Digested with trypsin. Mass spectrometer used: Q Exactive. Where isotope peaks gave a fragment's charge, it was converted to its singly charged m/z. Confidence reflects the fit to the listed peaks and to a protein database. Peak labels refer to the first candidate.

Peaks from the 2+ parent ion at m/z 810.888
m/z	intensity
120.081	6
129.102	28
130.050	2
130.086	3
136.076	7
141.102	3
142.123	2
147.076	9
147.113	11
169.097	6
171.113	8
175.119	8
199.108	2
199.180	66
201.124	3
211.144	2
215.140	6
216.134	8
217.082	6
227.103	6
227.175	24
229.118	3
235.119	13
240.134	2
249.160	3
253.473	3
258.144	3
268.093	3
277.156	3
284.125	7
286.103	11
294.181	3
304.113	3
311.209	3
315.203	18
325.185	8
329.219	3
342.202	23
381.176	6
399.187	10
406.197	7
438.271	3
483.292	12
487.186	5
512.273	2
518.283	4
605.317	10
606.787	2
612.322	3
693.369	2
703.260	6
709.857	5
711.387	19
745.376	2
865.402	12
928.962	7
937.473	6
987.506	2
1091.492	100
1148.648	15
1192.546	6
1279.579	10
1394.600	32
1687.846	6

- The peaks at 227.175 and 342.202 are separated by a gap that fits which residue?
  Peak-to-peak difference 115.027; matches aspartate (D), residue mass 115.027.

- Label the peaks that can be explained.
  m/z 147.113: y1 +K
m/z 518.283: y4 +EIE
m/z 605.317: y5 +S
m/z 865.402: y7 +ME
m/z 1091.492: y9 +PE
m/z 1192.546: y10 +T
m/z 1279.579: y11 +S
m/z 1394.600: y12 +D
m/z 227.175: b2 +LI
m/z 342.202: b3 +D
m/z 129.102: y1-H2O
m/z 130.086: y1-NH3
m/z 258.144: y2-H2O
m/z 512.273: b5-H2O
m/z 199.180: a2
m/z 171.113: int. TP-CO
m/z 199.108: int. TP
m/z 201.124: int. ID-CO
m/z 217.082: int. ES
m/z 227.103: int. PE
m/z 229.118: int. ID
m/z 286.103: int. DST-H2O
m/z 304.113: int. DST
m/z 487.186: int. PEME
m/z 703.260: int. PEMESE

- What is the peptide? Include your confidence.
  LIDSTPEMESEIEK
Certainty: 99%
Competing matches: none in contention

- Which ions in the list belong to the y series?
  y1, y4, y5, y7, y9, y10, y11 and y12.